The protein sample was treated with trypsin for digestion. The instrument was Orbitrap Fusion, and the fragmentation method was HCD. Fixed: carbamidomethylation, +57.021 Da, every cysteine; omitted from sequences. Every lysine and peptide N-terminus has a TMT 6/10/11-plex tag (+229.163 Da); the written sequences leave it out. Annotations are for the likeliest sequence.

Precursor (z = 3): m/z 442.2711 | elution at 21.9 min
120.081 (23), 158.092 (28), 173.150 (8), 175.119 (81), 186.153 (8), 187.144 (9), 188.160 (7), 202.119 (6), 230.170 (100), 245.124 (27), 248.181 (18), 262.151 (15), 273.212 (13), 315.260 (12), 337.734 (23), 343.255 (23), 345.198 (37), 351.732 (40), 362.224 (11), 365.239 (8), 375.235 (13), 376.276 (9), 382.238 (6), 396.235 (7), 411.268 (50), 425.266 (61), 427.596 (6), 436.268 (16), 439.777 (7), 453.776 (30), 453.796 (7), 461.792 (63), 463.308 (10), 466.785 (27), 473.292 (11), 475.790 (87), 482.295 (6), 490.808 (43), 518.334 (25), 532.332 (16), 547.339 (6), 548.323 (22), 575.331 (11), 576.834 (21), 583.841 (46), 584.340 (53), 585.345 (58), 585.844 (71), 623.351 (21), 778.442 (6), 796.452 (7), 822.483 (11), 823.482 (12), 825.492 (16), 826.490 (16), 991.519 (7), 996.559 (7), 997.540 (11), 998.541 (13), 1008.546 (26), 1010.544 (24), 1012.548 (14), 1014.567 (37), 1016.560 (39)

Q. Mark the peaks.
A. 120.081 [Imm-F], 158.092 [y1-NH3], 175.119 [y1], 230.170 [whole tag], 245.124 [y2-NH3], 262.151 [y2], 345.198 [b1], 351.732 [b2(2+)], 375.235 [y3], 425.266 [b3(2+)], 436.268 [precursor-H2O(3+)], 466.785 [b4-H2O(2+)], 475.790 [b4(2+)], 482.295 [y6-NH3(2+)], 490.808 [y6(2+)], 532.332 [b5(2+)], 623.351 [y5]

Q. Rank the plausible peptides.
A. DKFTISR
Probability correct: 0.98

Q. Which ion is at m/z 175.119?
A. At m/z 175.119: y1, corresponding to the last residue (R), charge 1+.